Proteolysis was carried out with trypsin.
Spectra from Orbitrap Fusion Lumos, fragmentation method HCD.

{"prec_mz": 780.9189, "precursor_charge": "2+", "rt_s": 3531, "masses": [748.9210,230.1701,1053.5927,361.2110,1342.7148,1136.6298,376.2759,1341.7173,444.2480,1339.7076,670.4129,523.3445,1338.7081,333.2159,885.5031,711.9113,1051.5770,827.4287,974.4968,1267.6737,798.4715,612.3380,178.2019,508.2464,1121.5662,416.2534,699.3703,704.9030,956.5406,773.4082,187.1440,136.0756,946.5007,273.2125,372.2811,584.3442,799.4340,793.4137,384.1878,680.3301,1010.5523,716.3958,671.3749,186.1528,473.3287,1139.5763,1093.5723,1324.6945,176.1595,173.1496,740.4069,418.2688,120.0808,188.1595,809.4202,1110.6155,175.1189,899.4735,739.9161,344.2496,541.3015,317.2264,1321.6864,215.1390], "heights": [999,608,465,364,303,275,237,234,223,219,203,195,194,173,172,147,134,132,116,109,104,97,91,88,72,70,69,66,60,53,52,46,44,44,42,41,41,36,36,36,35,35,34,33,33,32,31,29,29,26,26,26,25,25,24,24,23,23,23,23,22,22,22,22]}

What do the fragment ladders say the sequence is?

The precursor sits at m/z 780.9189 with charge 2+, so the neutral mass is 1559.823 Da.

Series: y; read from: C-terminus; start: water plus a proton (19.018):
y1 376.2759: +357.2581 = K(+229.16)
y2 523.3445: +147.0686 = F
y3 670.4129: +147.0684 = F
y4 798.4715: +128.0586 = Q
y5 885.5031: +87.0316 = S
y6 956.5406: +71.0375 = A
y7 1053.5927: +97.0521 = P
Delta (MH+ - last y): 507.24 = a gap that fits D + Y, or M + M(+15.99), after taking off the terminal +229.16 (order open)

b ions in order from the N-terminus, measured from a proton (1.007):
b1 361.2110: +360.2037 = M with the terminal +229.16
b2 508.2464: +147.0354 = M(+15.99)

matched_peptide = [TMT6plex]-MM[Oxidation]PASQFFK[TMT6plex]; calculated_mass = 1559.825 Da.

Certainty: very strong
Fragment assignments: y1 = 376.28; y2 = 523.34; y3 = 670.41; y4 = 798.47; y5 = 885.50; y6 = 956.54; y7 = 1053.59; b1 = 361.21; b2 = 508.25; y8-CH4SO = 1136.63; b2-CH4SO = 444.25; b3-CH4SO = 541.30; b4-CH4SO = 612.34; b5-CH4SO = 699.37; b6-CH4SO = 827.43; b7-CH4SO = 974.50; b8-CH4SO = 1121.57; a1 = 333.22; parent-CH4SO++ = 748.92; PASQ internal = 384.19; immonium F = 120.08; cleaved tag = 230.17